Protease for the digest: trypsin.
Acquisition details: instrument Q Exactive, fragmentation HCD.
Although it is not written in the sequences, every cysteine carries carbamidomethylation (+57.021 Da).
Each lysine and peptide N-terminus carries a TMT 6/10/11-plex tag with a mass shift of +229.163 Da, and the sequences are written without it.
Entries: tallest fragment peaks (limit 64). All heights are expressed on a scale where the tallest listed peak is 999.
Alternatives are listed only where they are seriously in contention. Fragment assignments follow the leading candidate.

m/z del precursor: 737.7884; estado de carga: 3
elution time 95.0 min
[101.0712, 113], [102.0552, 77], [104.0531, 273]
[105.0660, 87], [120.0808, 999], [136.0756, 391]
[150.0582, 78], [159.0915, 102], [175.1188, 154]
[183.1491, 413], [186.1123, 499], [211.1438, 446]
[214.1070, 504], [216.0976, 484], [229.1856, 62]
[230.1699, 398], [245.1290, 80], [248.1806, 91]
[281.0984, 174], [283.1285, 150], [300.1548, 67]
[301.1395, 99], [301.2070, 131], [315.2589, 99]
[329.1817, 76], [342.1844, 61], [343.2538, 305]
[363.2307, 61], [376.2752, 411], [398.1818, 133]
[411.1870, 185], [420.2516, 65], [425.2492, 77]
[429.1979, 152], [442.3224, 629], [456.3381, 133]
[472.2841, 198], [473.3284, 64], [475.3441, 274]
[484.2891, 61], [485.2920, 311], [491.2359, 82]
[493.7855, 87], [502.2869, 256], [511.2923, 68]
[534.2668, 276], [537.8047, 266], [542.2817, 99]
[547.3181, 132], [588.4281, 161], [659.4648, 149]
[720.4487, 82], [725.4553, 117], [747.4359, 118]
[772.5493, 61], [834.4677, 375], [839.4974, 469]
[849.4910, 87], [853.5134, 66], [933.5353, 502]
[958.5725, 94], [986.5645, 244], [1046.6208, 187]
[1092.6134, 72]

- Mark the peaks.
  376.2752 y1 | 475.3441 y2 | 588.4281 y3 | 659.4648 y4 | 772.5493 y5 | 853.5134 y14 2+ | 343.2538 b1 | 720.4487 b4 | 849.4910 b5 | 1092.6134 b8 | 315.2589 a1 | 102.0552 immonium E | 136.0756 immonium Y | 230.1699 intact tag

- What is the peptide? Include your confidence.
  IYTLEATAYALLALVK (0.99)

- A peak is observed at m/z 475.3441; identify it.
  The ion y2 accounts for m/z 475.3441: the last 2 residues (VK), charge 1+.

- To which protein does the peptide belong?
  Complement C3 (LOC100700974, A0A669DMD7), residues 1210 to 1225; number of other genes with the same peptide: 2.

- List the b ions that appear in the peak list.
  b1, b4, b5 and b8.